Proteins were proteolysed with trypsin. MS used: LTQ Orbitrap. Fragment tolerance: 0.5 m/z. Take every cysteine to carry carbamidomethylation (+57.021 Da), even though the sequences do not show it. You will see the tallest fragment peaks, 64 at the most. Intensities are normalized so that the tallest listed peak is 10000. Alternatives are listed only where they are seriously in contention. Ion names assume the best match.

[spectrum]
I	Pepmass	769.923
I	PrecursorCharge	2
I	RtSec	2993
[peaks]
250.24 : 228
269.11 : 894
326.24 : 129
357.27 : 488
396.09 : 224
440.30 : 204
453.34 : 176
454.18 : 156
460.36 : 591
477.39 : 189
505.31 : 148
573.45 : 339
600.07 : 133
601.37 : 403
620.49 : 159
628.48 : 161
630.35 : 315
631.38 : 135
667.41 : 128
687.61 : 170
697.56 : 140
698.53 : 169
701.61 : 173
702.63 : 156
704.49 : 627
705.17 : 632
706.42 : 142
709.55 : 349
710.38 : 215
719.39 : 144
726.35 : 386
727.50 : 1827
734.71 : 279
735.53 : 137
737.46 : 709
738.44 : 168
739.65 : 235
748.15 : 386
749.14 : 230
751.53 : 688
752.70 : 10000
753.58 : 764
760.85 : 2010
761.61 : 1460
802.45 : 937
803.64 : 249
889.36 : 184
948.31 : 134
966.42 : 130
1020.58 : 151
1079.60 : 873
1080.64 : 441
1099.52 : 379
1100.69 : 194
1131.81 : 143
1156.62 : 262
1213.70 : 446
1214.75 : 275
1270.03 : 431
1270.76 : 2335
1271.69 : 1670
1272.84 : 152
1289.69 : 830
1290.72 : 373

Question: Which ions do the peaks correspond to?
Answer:
  250.24 y2
  269.11 b2
  440.30 b5
  460.36 y4
  573.45 y5
  630.35 y6
  631.38 y6 13C
  704.49 y15^2
  737.46 b8
  738.44 b8 13C
  760.85 precursor-H2O^2
  802.45 y8
  803.64 y8 13C
  966.42 b11
  1079.60 b12
  1080.64 b12 13C
  1156.62 y12
  1213.70 y13
  1214.75 y13 13C
  1270.76 y14
  1289.69 b14
  1290.72 b14 13C

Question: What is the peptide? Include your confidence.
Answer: MHGGGPTVTAGLPLPK[Label:13C(6)] (confidence 0.99)

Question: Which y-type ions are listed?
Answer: y2, y4, y5, y6, y8, y12, y13, y14 and y15.

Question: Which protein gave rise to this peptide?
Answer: C-1-tetrahydrofolate synthase, cytoplasmic (Mthfd1, Q922D8), residues 706 to 721.